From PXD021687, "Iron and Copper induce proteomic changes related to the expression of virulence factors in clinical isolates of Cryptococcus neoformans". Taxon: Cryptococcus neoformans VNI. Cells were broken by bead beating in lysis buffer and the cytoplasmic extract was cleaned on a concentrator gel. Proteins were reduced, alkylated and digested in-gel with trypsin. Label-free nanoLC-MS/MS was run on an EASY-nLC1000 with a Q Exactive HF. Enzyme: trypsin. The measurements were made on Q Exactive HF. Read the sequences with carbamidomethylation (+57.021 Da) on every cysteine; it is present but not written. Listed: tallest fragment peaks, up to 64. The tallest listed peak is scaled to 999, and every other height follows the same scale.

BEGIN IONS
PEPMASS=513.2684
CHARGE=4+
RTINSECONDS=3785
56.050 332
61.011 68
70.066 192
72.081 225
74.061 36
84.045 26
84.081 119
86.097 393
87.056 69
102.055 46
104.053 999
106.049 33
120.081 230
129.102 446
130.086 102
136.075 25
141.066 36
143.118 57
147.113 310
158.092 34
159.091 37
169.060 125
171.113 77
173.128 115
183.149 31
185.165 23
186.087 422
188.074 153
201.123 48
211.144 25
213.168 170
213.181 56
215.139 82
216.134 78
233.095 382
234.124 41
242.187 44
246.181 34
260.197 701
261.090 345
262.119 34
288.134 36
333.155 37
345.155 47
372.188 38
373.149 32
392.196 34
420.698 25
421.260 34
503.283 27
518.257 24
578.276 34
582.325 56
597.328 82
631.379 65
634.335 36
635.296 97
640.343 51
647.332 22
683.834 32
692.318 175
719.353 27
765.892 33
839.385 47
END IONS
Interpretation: MEISKEETFNPIKQDIK
Conf.: fairly high, 90%
Modified residues: none
Formula: C90H148N22O30S
Monoisotopic mass: 2049.0452 Da
Mass error: -0.4 ppm
Bonds covered: 7 of 16
Precursor neutral mass: 2049.044 Da
Interpreted peaks: 104.053 = immonium M | 260.197 = y2+ | 129.102 = y1-H2O+ | 86.097 = immonium L/I | 233.095 = a2+ | 261.090 = b2+ | 147.113 = y1+ | 120.081 = immonium F | 70.066 = immonium P | 84.081 = immonium K-NH3 | 173.128 = int(IS-CO) | 130.086 = y1-NH3+ | 597.328 = y15+++ | 216.134 = int(SK) | 87.056 = immonium N | 631.379 = y5+ | 582.325 = int(PIKQD) | 640.343 = y16+++ | 201.123 = int(IS) | 102.055 = immonium E | 242.187 = y2-H2O+ | 234.124 = int(FN-CO) | 372.188 = int(KQD) | 74.061 = y1++ | 262.119 = int(FN) | 421.260 = y7++ | 183.149 = int(PI-CO) | 503.283 = y4+ | 84.045 = immonium E-H2O | 211.144 = int(PI)